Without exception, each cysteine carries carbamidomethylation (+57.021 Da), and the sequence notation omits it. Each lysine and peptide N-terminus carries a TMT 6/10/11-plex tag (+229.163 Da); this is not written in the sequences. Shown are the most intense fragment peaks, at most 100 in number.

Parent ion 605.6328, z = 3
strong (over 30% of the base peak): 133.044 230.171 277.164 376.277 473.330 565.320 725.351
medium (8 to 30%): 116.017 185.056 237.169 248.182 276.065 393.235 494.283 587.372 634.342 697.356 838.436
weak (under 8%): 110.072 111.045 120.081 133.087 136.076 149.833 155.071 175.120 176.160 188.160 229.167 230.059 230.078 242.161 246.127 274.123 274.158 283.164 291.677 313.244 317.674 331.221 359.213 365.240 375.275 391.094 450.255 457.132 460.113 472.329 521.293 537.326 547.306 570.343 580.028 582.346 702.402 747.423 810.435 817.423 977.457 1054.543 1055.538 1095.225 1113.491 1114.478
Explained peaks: y1 +K at 376.277, y2 +P at 473.330, y2(2+) at 237.169, y3 +N at 587.372, y4 +D at 702.402, y5 +D at 817.423, y6 +C at 977.457, b1 +Y at 393.235, b2 +T at 494.283, b3 +A at 565.320, b4 +C at 725.351, b5 +L at 838.436, b7 +CD at 1113.491, y3-NH3 at 570.343, b3-H2O at 547.306, a1 at 365.240, a3 at 537.326, a4 at 697.356, int. DN at 230.078, int. CL-CO at 246.127, int. CL at 274.123, int. CD at 276.065, int. CDD at 391.094, immonium C(cam) at 133.044, immonium Y at 136.076, whole tag at 230.171
Putative peptide: YTACLCDDNPK (very high)
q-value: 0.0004
Order not fixed by the main ion series: none

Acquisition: The peptides come from proteins digested with trypsin. Mass spectrometer used: Q Exactive HF.